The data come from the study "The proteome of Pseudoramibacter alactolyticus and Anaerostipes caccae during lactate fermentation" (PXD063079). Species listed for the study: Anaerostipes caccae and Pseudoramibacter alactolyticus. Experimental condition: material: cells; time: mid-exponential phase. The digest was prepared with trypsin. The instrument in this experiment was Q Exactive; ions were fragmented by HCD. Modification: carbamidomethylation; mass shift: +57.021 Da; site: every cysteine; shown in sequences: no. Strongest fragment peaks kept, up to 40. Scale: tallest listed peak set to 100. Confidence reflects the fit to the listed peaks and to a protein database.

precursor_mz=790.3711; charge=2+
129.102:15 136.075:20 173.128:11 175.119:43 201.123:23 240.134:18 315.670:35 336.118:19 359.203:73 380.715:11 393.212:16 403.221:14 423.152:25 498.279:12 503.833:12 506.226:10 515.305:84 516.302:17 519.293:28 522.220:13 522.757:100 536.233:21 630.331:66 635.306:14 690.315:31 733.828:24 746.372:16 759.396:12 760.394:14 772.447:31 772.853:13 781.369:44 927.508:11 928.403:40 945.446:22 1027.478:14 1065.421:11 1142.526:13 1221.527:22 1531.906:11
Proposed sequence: LSGYDVAEDDRPSR [99%]
Formula: C65H102N20O26; Matched intensity: 71%; Cleavages seen: 8 of 13; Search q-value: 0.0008; Taxon: Pseudoramibacter alactolyticus; Stretches of unproven order: G3-D5, A7-D9, P12-S13
Peak assignments: 522.757 (y9++); 515.305 (y4+); 359.203 (y3+); 630.331 (y5+); 781.369 (parent-H2O++); 175.119 (y1+); 928.403 (y8-NH3+); 690.315 (y12++); 423.152 (int SGYD); 733.828 (y13++); 201.123 (b2+); 1221.527 (b11+); 945.446 (y8+); 536.233 (b5+); 136.075 (Y immonium); 336.118 (int GYD); 240.134 (b3-H2O+); 1027.478 (y9-NH3+); 635.306 (b6+); 498.279 (y4-NH3+); 173.128 (a2+)